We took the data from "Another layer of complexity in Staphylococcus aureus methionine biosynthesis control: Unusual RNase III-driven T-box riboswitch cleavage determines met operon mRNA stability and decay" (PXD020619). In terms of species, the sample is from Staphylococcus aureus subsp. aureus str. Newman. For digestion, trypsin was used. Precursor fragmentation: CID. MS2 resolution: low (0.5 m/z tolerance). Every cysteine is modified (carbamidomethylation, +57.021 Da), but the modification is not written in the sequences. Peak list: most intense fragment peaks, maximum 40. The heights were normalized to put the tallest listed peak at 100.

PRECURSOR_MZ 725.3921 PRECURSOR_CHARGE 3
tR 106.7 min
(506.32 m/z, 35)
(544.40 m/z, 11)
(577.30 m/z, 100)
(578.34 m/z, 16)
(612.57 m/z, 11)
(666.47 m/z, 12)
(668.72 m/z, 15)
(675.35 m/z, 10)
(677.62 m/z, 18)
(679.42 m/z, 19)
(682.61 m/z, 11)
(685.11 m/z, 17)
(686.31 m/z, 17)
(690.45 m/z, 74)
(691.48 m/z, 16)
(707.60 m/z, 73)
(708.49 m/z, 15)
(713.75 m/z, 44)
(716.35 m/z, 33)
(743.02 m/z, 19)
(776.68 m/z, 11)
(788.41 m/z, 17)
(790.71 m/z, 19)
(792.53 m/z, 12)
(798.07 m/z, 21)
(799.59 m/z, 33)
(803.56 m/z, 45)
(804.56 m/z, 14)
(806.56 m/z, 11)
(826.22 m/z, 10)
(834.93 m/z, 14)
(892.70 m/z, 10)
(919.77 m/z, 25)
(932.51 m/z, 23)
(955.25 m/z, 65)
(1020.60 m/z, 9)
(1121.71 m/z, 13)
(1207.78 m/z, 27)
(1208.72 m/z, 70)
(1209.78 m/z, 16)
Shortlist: {"EK[Label:13C(6)15N(2)]ANELLK[Label:13C(6)15N(2)]DNAELIASFSR[Label:13C(6)15N(4)]": 0.99}
Mods: a heavy SILAC label on K2, a heavy SILAC label on K8 and a heavy SILAC label on R19; Formula: C75[13C]18H154N18[15N]8O32; Calculated monoisotopic mass: 2173.1589 Da; Precursor mass error: -2.0 ppm; Bond coverage: 10 of 18; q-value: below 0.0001; From protein: Fructose-bisphosphate aldolase class 1 (fda, A6QK93); Taxon: Staphylococcus aureus; Precursor neutral mass: 2173.154 Da; Order not shown by the fragments: N4-E5, K8-A11, S16-R19
Fragment matches:
(506.32 m/z, 35) <y4>
(544.40 m/z, 11) <n/a>
(577.30 m/z, 100) <y5>
(578.34 m/z, 16) <y5 isotope>
(612.57 m/z, 11) <n/a>
(666.47 m/z, 12) <n/a>
(668.72 m/z, 15) <n/a>
(675.35 m/z, 10) <b6-H2O>
(677.62 m/z, 18) <b12-H2O^2+>
(679.42 m/z, 19) <n/a>
(682.61 m/z, 11) <y18^3+>
(685.11 m/z, 17) <y12^2+>
(686.31 m/z, 17) <n/a>
(690.45 m/z, 74) <y6>
(691.48 m/z, 16) <y6 isotope>
(707.60 m/z, 73) <n/a>
(708.49 m/z, 15) <n/a>
(713.75 m/z, 44) <n/a>
(716.35 m/z, 33) <n/a>
(743.02 m/z, 19) <b13^2+>
(776.68 m/z, 11) <n/a>
(788.41 m/z, 17) <b7-H2O>
(790.71 m/z, 19) <b14-H2O^2+>
(792.53 m/z, 12) <n/a>
(798.07 m/z, 21) <y14^2+>
(799.59 m/z, 33) <b14^2+>
(803.56 m/z, 45) <y7>
(804.56 m/z, 14) <y7 isotope>
(806.56 m/z, 11) <b7>
(826.22 m/z, 10) <b15-H2O^2+>
(834.93 m/z, 14) <b15^2+>
(892.70 m/z, 10) <n/a>
(919.77 m/z, 25) <y16^2+>
(932.51 m/z, 23) <y8>
(955.25 m/z, 65) <y17^2+>
(1020.60 m/z, 9) <n/a>
(1121.71 m/z, 13) <n/a>
(1207.78 m/z, 27) <n/a>
(1208.72 m/z, 70) <n/a>
(1209.78 m/z, 16) <n/a>